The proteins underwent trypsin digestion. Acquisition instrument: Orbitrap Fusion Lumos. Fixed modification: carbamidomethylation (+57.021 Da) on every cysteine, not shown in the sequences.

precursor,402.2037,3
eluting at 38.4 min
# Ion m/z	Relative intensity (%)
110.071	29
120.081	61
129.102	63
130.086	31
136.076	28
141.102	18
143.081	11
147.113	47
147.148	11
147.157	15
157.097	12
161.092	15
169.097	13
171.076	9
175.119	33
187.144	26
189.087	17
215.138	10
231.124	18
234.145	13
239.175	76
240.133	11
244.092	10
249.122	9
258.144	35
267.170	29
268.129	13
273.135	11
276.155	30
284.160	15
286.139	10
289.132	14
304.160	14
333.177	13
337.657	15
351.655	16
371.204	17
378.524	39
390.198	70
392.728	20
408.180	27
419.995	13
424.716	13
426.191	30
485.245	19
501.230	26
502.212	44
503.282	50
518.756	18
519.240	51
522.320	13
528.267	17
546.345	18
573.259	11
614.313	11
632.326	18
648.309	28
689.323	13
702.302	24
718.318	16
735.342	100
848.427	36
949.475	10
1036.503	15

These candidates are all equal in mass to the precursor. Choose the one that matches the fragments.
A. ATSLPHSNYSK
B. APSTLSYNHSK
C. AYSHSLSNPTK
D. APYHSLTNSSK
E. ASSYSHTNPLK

APSTLSYNHSK, candidate B.

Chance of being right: 99%
What each peak is:
* 735.342 = y6
* 129.102 = y1-H2O
* 147.113 = y1
* 378.524 = y10 3+
* 848.427 = y7
* 130.086 = y1-NH3
* 110.071 = immonium H
* 136.076 = immonium Y
* 648.309 = y5
* 485.245 = y4
* 141.102 = a2
* 518.756 = y9 2+
* 371.204 = y3
* 718.318 = y6-NH3
* 1036.503 = y9
* 268.129 = int(PST-H2O)
* 169.097 = b2
* 424.716 = y7 2+
* 234.145 = y2
* 286.139 = int(PST)
* 949.475 = y8
Probably co-isolated: CKHFELGGEK (3+), giving y2 276.155, b2 289.132, y3 333.177, y4 390.198, b3 426.191, y5 503.282, b4 573.259, y6 632.326, b5 702.302